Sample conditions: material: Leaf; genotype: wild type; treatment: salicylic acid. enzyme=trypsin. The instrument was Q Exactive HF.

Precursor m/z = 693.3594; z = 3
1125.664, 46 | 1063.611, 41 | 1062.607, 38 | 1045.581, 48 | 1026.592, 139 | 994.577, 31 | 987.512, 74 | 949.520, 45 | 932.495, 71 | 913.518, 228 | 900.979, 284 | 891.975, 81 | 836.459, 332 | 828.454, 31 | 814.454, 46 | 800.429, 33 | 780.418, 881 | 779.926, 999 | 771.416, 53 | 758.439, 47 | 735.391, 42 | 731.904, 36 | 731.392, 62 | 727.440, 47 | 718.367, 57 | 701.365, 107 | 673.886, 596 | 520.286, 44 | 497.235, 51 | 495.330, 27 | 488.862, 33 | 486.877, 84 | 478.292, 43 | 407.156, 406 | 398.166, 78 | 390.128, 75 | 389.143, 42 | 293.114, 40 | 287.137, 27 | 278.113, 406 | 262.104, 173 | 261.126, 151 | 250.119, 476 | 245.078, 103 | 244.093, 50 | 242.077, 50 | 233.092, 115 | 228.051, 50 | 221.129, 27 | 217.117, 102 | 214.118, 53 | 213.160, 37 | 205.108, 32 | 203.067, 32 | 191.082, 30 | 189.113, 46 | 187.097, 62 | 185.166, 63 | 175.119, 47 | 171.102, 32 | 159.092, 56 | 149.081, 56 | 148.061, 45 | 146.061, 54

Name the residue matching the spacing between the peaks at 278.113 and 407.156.
Between the peaks lies a gap of 129.043, matching glutamate (E), for which the residue mass is 129.043.

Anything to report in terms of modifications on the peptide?
No.

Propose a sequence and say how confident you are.
NYELPDGQVITIGAERFR
Match confidence: 99%

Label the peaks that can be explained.
* 175.12 = y1
* 185.17 = internal-VI-CO
* 213.16 = internal-VI
* 250.12 = a2
* 278.11 = b2
* 293.11 = internal-YE
* 389.14 = b3-H2O
* 390.13 = b3-NH3
* 398.17 = internal-PDGQ
* 407.16 = b3
* 478.29 = y3
* 497.24 = internal-PDGQV
* 673.89 = y12++
* 718.37 = y6-NH3
* 731.39 = y13++
* 735.39 = y6
* 771.42 = y14-NH3++
* 779.93 = y14++
* 836.46 = y15++
* 891.98 = y16-H2O++
* 900.98 = y16++
* 932.50 = y8-NH3
* 949.52 = y8
* 1045.58 = y9-NH3
* 1062.61 = y9
* 1063.61 = y9 isotope

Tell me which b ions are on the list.
b2 and b3.